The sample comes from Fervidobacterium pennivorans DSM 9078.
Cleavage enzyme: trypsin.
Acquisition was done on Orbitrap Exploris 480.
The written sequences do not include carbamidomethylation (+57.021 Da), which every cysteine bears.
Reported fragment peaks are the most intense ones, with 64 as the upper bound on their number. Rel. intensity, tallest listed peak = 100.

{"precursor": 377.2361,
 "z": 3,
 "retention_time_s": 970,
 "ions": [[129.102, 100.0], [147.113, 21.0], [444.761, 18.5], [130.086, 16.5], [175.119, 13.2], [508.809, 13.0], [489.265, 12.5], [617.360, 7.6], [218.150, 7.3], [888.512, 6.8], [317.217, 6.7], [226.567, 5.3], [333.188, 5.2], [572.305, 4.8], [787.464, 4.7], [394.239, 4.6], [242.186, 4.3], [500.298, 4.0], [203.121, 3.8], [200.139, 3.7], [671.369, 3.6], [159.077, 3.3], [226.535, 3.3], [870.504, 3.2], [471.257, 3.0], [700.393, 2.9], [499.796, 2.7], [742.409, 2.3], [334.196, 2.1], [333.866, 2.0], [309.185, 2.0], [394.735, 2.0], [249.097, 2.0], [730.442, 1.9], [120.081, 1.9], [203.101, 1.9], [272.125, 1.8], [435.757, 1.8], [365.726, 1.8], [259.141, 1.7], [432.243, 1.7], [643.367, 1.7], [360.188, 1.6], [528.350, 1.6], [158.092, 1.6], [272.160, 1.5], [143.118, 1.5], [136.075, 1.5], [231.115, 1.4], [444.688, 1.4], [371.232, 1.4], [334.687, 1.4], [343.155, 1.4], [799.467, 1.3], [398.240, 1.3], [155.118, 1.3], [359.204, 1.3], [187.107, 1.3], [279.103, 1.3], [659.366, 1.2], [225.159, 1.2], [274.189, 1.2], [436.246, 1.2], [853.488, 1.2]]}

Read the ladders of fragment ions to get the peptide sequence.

Precursor neutral mass is 1128.686 Da (m/z 377.2361, charge state 3+).

In the y series, reading runs from the C-terminus and begins at water plus a proton (19.018):
y1 147.113: +128.095 = K
y2 218.150: +71.037 = A
y3 317.217: +99.067 = V
y4 432.243: +115.026 = D
y5 489.265: +57.022 = G
y6 617.360: +128.095 = K
y7 730.442: +113.082 = L/I
y8 787.464: +57.022 = G
y9 888.512: +101.048 = T
From the last y ion to the whole peptide (MH+): 241.18 = perhaps K + L/I (order unknown)

Sequence with mass gaps: <241.18>TGLKGDVAK. L stands for leucine or isoleucine, which have the same mass.

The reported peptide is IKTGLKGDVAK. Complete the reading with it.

241.18: IK, 241.179 by calculation
Total: 1128.687 Da calculated, 1128.686 Da from the precursor.

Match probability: 99%
What each peak is: 129.102 = y1-H2O; 147.113 = y1; 444.761 = y9++; 130.086 = y1-NH3; 508.809 = y10++; 489.265 = y5; 617.360 = y6; 218.150 = y2; 888.512 = y9; 317.217 = y3; 787.464 = y8; 394.239 = y8++; 242.186 = b2; 500.298 = y10-NH3++; 200.139 = y2-H2O; 159.077 = int. TG; 870.504 = y9-H2O; 471.257 = y5-H2O; 499.796 = y10-H2O++; 309.185 = y6++; 730.442 = y7; 272.125 = int. GDV; 435.757 = y9-H2O++; 365.726 = y7++; 432.243 = y4; 272.160 = int. TGL; 371.232 = precursor-H2O+++; 398.240 = b8-H2O++; 225.159 = b2-NH3; 436.246 = y9-NH3++